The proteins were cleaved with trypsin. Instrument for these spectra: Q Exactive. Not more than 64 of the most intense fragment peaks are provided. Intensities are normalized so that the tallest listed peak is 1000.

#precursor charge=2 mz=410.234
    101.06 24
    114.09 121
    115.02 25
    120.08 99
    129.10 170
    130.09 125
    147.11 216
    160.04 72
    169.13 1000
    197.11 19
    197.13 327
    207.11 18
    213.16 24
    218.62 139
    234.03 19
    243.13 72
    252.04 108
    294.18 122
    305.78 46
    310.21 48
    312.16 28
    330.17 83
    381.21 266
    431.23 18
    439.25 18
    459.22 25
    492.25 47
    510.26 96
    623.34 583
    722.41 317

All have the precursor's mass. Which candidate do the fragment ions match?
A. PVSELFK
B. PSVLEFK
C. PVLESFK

PVLESFK (C). Number of matched b and y ions: 5 for A, 3 for B and 9 for C.

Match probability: 99%
Assignments: 147.11: y1 +K, 294.18: y2 +F, 381.21: y3 +S, 510.26: y4 +E, 623.34: y5 +L, 722.41: y6 +V, 197.13: b2 +PV, 310.21: b3 +L, 439.25: b4 +E, 129.10: y1-H2O, 130.09: y1-NH3, 492.25: y4-H2O, 169.13: a2, 213.16: int. VL, 243.13: int. LE, 312.16: int. LES-H2O, 330.17: int. LES, 120.08: imm. F